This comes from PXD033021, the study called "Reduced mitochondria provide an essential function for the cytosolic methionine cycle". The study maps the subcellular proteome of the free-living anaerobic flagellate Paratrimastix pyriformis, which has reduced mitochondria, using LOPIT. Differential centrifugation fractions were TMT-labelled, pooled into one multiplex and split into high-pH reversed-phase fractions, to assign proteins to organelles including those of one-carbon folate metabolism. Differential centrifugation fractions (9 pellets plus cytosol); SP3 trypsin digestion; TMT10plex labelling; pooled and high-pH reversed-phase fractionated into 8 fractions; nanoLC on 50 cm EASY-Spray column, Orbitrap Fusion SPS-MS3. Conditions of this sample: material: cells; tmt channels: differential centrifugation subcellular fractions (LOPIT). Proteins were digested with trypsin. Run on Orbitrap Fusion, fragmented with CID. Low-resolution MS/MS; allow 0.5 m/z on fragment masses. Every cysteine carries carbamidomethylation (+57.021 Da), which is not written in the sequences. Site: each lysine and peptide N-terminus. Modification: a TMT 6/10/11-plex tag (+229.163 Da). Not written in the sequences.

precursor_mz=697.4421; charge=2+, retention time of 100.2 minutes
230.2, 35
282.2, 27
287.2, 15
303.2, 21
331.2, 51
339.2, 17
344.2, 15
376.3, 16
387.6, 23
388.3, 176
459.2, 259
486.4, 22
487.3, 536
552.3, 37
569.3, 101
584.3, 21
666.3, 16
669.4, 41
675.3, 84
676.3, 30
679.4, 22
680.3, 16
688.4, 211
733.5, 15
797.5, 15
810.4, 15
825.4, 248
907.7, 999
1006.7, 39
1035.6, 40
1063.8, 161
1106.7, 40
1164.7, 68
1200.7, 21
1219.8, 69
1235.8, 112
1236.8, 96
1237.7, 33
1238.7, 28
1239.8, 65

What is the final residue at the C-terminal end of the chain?
Residue: arginine (R).

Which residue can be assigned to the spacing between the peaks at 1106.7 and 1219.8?
The distance between the peaks is 113.1, which fits the residue mass of leucine or isoleucine (L/I), 113.1.

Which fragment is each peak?
y_5 (569.3) | y_8 (907.7) | y_9 (1006.7) | y_10 (1063.8) | b_1 (331.2) | b_2 (388.3) | b_3 (487.3) | b_4 (584.3) | b_6 (825.4) | b_8 (1035.6) | b_9 (1106.7) | b_10 (1219.8) | y_5-NH3 (552.3) | a_1 (303.2) | a_3 (459.2) | a_5 (669.4) | parent-H2O++ (688.4)

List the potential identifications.
TGVPIQPIALR (firm, 99%)